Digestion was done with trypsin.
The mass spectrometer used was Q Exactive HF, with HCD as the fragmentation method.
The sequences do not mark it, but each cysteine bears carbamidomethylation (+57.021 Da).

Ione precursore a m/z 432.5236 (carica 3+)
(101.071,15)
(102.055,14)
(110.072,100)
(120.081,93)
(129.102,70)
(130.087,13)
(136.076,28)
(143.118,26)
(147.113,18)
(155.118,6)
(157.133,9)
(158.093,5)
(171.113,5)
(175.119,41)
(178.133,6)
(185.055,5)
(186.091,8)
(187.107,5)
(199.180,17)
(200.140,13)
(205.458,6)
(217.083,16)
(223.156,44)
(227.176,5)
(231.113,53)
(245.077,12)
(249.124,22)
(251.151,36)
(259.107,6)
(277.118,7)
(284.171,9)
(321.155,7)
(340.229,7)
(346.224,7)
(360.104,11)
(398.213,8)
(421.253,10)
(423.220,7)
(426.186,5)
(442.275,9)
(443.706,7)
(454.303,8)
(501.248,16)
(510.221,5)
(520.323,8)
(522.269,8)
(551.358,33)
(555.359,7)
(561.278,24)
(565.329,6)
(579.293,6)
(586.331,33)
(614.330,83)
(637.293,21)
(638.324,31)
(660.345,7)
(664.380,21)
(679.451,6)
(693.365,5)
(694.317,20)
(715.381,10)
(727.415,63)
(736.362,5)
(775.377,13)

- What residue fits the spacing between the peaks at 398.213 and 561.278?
  It works out to 163.065, which fits tyrosine (Y) (residue mass 163.063).

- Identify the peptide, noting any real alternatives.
  EFDEDVYNHK [0.99]

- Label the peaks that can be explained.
  102.055  a1+
110.072  immonium H
120.081  immonium F
129.102  y1-H2O+
130.087  y1-NH3+
136.076  immonium Y
147.113  y1+
249.124  a2+
259.107  b2-H2O+
277.118  b2+
284.171  y2+
360.104  int DED
398.213  y3+
443.706  y7-H2O++
510.221  y8++
561.278  y4+
660.345  y5+
775.377  y6+

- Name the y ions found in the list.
  y1, y2, y3, y4, y5, y6 and y8.

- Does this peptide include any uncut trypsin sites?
  Zero missed sites.

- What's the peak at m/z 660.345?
  Ion y5+ is the peak at m/z 660.345: the last 5 residues (VYNHK), charge 1+.

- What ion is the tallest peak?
  m/z 110.072 corresponds to immonium H, i.e. the immonium ion of histidine.